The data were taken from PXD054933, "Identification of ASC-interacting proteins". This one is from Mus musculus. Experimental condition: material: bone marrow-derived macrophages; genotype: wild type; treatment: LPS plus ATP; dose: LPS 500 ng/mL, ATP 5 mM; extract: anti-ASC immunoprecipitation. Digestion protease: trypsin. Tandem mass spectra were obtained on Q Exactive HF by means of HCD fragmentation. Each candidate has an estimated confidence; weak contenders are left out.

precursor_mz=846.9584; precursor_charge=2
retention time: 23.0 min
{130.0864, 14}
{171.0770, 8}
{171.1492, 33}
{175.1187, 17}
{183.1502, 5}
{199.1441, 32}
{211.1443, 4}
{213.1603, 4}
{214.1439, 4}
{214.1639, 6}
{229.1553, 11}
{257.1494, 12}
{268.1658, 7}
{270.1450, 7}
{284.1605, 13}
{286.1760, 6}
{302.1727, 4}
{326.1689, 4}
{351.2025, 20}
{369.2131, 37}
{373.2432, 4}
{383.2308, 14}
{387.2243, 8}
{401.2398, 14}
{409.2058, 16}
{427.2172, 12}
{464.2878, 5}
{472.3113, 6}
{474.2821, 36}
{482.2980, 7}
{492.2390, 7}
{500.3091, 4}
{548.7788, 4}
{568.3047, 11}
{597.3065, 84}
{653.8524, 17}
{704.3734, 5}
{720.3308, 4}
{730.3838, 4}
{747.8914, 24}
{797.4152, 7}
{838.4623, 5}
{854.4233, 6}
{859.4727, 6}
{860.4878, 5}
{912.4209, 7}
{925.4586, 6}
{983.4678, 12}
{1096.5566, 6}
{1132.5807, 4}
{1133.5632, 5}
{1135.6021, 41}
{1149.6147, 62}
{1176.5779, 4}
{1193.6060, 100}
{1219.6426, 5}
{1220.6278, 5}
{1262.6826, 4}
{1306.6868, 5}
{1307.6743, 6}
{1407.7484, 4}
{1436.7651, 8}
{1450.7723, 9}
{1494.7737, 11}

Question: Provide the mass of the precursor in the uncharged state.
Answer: First m/z − 1.00728, then × 2: 1691.902 Da.

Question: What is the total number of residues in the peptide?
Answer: Length: 14 residues.

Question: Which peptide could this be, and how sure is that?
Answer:
  VVSTLPIT(fo)HQDWLR (prob. 90%)

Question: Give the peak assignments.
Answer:
a2 171.15
y1 175.12
int. LP-CO 183.15
b2 199.14
int. LP 211.14
b3-H2O 268.17
int. STL-H2O 284.16
b3 286.18
int. STL 302.17
b4-H2O 369.21
b4 387.22
int. VSTL 401.24
a5 472.31
y3 474.28
b5-H2O 482.30
y7^2 492.24
b5 500.31
y8^2 548.78
y9^2 597.31
y10^2 653.85
y11^2 704.37
int. PIT(fo)HQD 720.33
y12^2 747.89
y13^2 797.42
y6 854.42
y7 983.47
y8 1096.56
y9-NH3 1176.58
y9 1193.61
b11 1219.64
y10 1306.69
y11 1407.75
y12 1494.77